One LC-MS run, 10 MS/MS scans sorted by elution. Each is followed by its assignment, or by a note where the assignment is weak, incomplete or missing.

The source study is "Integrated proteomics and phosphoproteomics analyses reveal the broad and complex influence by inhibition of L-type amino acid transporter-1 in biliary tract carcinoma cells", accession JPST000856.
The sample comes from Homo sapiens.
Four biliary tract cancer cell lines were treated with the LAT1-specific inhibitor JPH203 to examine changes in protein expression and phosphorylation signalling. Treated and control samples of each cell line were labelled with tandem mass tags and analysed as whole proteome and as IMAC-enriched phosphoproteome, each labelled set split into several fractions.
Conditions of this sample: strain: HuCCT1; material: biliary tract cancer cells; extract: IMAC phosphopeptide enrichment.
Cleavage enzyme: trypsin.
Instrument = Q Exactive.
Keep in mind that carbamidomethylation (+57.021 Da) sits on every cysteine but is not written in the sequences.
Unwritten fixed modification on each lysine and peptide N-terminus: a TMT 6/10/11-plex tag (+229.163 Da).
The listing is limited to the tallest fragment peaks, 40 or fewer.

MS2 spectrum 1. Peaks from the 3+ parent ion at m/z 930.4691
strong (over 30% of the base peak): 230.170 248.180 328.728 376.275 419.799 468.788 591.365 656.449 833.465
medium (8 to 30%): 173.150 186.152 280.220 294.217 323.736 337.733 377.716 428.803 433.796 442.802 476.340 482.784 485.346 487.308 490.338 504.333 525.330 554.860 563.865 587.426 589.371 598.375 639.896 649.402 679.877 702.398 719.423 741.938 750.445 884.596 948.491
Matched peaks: 230.170 is cleaved tag | 294.217 is b1^2+ | 328.728 is b2-98^2+ | 376.275 is y1 | 377.716 is b2^2+ | 433.796 is b4-98^2+ | 482.784 is b4^2+ | 487.308 is y2-17 | 490.338 is b5-98^2+ | 504.333 is y2 | 554.860 is b6-98^2+ | 587.426 is b1 | 591.365 is y3 | 598.375 is b7-98^2+ | 656.449 is b2-98 | 702.398 is y4-17 | 719.423 is y4 | 833.465 is y5
Ranked matches:
- KS[Phospho]PLIESTANM[Oxidation]DNNQSQK isolated at M+1 [probable]

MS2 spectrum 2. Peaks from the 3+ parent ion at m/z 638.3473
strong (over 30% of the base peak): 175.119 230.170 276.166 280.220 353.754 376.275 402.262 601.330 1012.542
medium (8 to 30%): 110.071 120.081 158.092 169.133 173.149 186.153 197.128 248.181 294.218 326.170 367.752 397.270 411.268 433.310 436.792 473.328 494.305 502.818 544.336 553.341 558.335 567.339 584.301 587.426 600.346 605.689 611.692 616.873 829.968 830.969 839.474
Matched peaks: 120.081 is immonium F | 158.092 is y1-17 | 175.119 is y1 | 230.170 is cleaved tag | 276.166 is y2 | 294.218 is b1^2+ | 367.752 is b2^2+ | 402.262 is b3-98^2+ | 494.305 is b5-98^2+ | 558.335 is b6-98^2+ | 587.426 is b1 | 600.346 is y5
Ranked matches:
- KFS[Phospho]PSQVPVQTR isolated at M+1 [outside chance]
- KFSPS[Phospho]QVPVQTR isolated at M+1 [outside chance]

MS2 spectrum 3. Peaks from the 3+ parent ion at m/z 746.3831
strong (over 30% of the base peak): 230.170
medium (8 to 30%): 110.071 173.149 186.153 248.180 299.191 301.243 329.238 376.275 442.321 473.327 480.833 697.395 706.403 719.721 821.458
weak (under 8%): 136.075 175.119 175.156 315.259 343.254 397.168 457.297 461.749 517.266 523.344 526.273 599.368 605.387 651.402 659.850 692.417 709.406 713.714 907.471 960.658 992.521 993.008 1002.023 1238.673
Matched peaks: 136.075 is immonium Y | 230.170 is cleaved tag | 301.243 is a1 | 329.238 is b1 | 376.275 is y1 | 442.321 is b2 | 523.344 is y2 | 605.387 is b3 | 659.850 is y10-18^2+ | 709.406 is y4 | 907.471 is y6-18
Ranked matches:
- VIYS[Phospho]QPSARSEGEFK isolated at M+1 [probable]

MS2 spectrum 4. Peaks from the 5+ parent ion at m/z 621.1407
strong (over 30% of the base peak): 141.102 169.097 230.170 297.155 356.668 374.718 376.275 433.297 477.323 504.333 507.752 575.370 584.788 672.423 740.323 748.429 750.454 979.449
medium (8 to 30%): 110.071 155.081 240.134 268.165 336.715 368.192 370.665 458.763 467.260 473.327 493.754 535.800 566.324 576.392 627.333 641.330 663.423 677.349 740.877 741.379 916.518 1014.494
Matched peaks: 110.071 is immonium H | 141.102 is internal PA-28 | 155.081 is internal PG | 169.097 is internal PA | 230.170 is cleaved tag | 240.134 is internal PAA | 268.165 is internal PGL | 297.155 is internal AQP | 336.715 is y5^2+ | 368.192 is internal AQPA | 374.718 is b5-98^2+ | 376.275 is y1 | 433.297 is y2 | 458.763 is b7-98^2+ | 467.260 is internal PGLAQ | 504.333 is y3 | 507.752 is b7^2+ | 535.800 is b9-98^2+ | 566.324 is b3 | 575.370 is y4 | 584.788 is b9^2+ | 641.330 is b10^2+ | 672.423 is y5 | 740.877 is b12^2+ | 741.379 is b12^2+ isotope | 748.429 is b5-98 | 916.518 is b7-98 | 1014.494 is b7
Ranked matches:
- AQHLS[Phospho]PAPGLAQPAAPAQASAAIPAAGK isolated at M+1 [probable]

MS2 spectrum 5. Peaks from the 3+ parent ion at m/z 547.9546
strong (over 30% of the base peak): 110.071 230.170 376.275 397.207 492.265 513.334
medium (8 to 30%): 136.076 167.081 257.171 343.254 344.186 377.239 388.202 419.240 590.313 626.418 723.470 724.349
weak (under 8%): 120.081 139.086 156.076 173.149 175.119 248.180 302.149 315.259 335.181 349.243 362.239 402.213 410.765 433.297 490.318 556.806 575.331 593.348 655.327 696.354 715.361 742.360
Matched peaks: 110.071 is immonium H | 120.081 is immonium F | 136.076 is immonium Y | 230.170 is cleaved tag | 257.171 is y2^2+ | 349.243 is a1 | 362.239 is y4^2+ | 376.275 is y1 | 377.239 is b1 | 410.765 is y5^2+ | 492.265 is b2 | 513.334 is y2 | 626.418 is y3 | 655.327 is b3 | 723.470 is y4 | 724.349 is b4-98
Ranked matches:
- FDYS[Phospho]PPLHK [secure]

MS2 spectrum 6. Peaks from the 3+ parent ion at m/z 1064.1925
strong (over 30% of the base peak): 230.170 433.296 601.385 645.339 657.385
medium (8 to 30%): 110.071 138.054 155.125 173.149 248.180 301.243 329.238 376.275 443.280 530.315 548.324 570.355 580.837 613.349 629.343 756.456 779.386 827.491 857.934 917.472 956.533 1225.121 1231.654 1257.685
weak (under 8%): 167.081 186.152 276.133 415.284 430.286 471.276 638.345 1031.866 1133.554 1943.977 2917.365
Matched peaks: 110.071 is immonium H | 230.170 is cleaved tag | 276.133 is internal FQ | 301.243 is a1 | 329.238 is b1 | 376.275 is y1 | 415.284 is a2 | 433.296 is y2 | 443.280 is b2 | 530.315 is b3 | 570.355 is y3 | 629.343 is b8-98^2+ | 645.339 is b4 | 657.385 is y4 | 756.456 is y5 | 827.491 is y6 | 857.934 is b13-98^2+ | 956.533 is y7 | 1133.554 is b17-98^2+ | 1231.654 is y9 | 1257.685 is b8-98
Ranked matches:
- VNSN[Deamidated]GKES[Phospho]PGSSEFFQEAVSHGK [probable]

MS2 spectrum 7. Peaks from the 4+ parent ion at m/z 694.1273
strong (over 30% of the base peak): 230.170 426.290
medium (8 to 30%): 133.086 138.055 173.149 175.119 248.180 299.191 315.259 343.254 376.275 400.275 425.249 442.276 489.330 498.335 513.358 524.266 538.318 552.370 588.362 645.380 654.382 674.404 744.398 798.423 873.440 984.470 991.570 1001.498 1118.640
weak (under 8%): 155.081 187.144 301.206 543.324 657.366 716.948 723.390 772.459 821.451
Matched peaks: 155.081 is internal PG | 175.119 is y1 | 230.170 is cleaved tag | 315.259 is a1 | 343.254 is b1 | 425.249 is y4-17 | 426.290 is b2-98 | 442.276 is y4 | 489.330 is b5-98^2+ | 524.266 is b2 | 538.318 is b5^2+ | 543.324 is y5 | 552.370 is internal PPK | 657.366 is y6 | 674.404 is b9-98^2+ | 723.390 is b9^2+ | 744.398 is y7 | 821.451 is b11-18^2+ | 873.440 is y8 | 984.470 is y9-17 | 1001.498 is y9
Ranked matches:
- LT[Phospho]PPKPESGLTLQESNTPGLR [secure]

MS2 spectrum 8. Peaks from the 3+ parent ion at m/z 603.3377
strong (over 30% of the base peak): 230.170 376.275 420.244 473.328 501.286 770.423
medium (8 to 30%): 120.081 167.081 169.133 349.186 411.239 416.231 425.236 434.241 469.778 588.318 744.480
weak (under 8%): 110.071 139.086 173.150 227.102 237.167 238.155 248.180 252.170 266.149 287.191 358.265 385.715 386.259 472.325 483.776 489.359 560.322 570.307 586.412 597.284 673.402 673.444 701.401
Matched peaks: 230.170 is cleaved tag | 237.167 is y2^2+ | 287.191 is b1 | 358.265 is a2 | 376.275 is y1 | 386.259 is b2 | 473.328 is y2 | 501.286 is b3 | 560.322 is a4 | 570.307 is b4-18 | 586.412 is y3 | 588.318 is b4 | 673.402 is a5 | 673.444 is y4 | 701.401 is b5 | 744.480 is y5 | 770.423 is b6-98
Ranked matches:
- GVDSLS[Phospho]PVASLPK [secure]

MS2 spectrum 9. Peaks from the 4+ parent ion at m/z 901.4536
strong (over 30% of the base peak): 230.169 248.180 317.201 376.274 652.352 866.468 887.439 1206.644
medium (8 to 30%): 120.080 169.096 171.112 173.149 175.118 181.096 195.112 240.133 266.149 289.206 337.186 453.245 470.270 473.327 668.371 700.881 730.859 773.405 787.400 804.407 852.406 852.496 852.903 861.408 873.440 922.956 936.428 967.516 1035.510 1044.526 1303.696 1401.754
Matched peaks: 120.080 is immonium F | 175.118 is y1 | 230.169 is cleaved tag | 240.133 is internal PAA | 266.149 is internal PPA | 289.206 is a1 | 317.201 is b1 | 337.186 is internal PPAA | 453.245 is y4-17 | 470.270 is y4 | 652.352 is y13^2+ | 668.371 is y6 | 700.881 is y14^2+ | 804.407 is b6 | 866.468 is y8 | 887.439 is b7-64 | 967.516 is y9 | 1206.644 is y12 | 1303.696 is y13
Ranked matches:
- SPGAFDM[Oxidation]SGVRGSLAEAVGS[Phospho]PPPAATPTPTPPTR isolated at M+1 [uncertain]
- SPGAFDM[Oxidation]S[Phospho]GVRGSLAEAVGSPPPAATPTPTPPTR isolated at M+1 [outside chance]
- SPGAFDM[Oxidation]SGVRGS[Phospho]LAEAVGSPPPAATPTPTPPTR isolated at M+1 [outside chance]

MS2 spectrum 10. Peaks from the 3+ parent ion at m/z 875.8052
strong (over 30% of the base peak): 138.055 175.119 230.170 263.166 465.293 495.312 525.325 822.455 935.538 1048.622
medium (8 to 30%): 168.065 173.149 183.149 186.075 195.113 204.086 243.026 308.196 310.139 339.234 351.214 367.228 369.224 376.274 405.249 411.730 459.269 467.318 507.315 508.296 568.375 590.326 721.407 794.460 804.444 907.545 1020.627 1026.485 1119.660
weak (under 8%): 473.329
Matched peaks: 175.119 is y1 | 195.113 is internal PP | 230.170 is cleaved tag | 263.166 is y4^2+ | 308.196 is internal PPL | 310.139 is internal PDP | 351.214 is internal PPR | 405.249 is internal PPPL | 467.318 is a3 | 495.312 is b3 | 507.315 is y4-18 | 508.296 is y4-17 | 525.325 is y4 | 721.407 is b5 | 794.460 is a6 | 804.444 is b6-18 | 822.455 is b6 | 907.545 is a7 | 935.538 is b7 | 1020.627 is a8 | 1048.622 is b8 | 1119.660 is b9
Ranked matches:
- PPAPETLLAPPPLPST[Phospho]PDPPRR [uncertain]
- PPAPETLLAPPPLPS[Phospho]TPDPPRR [outside chance]